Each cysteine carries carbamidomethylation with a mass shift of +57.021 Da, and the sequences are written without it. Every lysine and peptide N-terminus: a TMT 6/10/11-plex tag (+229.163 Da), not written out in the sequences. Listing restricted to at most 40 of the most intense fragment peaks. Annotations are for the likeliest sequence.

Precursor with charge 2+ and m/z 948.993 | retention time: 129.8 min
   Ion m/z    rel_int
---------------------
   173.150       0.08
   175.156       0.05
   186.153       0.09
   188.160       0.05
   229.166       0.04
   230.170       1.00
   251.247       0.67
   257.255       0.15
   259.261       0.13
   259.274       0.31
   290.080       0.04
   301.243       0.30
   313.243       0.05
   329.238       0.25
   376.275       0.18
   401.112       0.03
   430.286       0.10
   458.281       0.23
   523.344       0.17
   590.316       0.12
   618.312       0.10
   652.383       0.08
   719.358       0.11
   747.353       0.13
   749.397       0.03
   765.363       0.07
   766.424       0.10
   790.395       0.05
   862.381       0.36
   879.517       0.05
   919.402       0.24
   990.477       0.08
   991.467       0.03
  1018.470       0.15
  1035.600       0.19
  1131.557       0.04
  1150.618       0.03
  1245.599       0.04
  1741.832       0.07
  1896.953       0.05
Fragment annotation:
mz,ion
376.275,y_1 +K
523.344,y_2 +F
652.383,y_3 +E
766.424,y_4 +N
879.517,y_5 +L
1035.600,y_7 +GV
329.238,b_1 +V
458.281,b_2 +E
618.312,b_3 +C
747.353,b_4 +E
862.381,b_5 +N(+0.98)
919.402,b_6 +G
1018.470,b_7 +V
1131.557,b_8 +L
1245.599,b_9 +N
749.397,y_4-NH3
301.243,a_1
430.286,a_2
590.316,a_3
719.358,a_4
990.477,a_7
290.080,int(EC)
230.170,tag ion
Rank 1: VECEN(+0.98)GVLNEFK, probability 0.99
PTMs: deamidation on N5 | Chemical formula: C77[13C]8H135N17[15N]2O27S | Cleavages seen: 11 of 11 | Species: Mytilus galloprovincialis | Stretches of unproven order: none

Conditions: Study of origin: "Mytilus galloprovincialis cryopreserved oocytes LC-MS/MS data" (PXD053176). Source organism: Mytilus galloprovincialis. Peptides were generated by digestion with trypsin. The peptides were measured on LTQ Orbitrap Elite.